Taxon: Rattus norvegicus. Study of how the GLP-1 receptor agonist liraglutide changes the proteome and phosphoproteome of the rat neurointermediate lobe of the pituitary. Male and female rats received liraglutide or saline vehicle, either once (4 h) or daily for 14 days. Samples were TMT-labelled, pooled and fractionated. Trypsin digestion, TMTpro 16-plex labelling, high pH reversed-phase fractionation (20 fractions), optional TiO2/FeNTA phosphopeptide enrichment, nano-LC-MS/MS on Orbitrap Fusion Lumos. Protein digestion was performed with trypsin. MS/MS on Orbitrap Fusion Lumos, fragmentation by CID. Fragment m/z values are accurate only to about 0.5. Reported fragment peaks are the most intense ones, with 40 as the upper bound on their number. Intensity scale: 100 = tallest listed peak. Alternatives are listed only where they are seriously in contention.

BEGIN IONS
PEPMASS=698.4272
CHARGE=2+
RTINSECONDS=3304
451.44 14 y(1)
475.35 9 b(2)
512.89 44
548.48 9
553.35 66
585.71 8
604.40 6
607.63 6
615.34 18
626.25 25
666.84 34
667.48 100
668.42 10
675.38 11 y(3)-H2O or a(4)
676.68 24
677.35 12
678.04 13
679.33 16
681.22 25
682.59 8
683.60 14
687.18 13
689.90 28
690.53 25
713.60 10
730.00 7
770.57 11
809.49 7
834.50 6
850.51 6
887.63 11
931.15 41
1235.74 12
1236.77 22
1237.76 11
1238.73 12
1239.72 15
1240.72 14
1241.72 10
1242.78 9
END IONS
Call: (tmtpro)-GLIDNQK(tmtpro)
Match probability: 0.90
Error: +1.4 ppm
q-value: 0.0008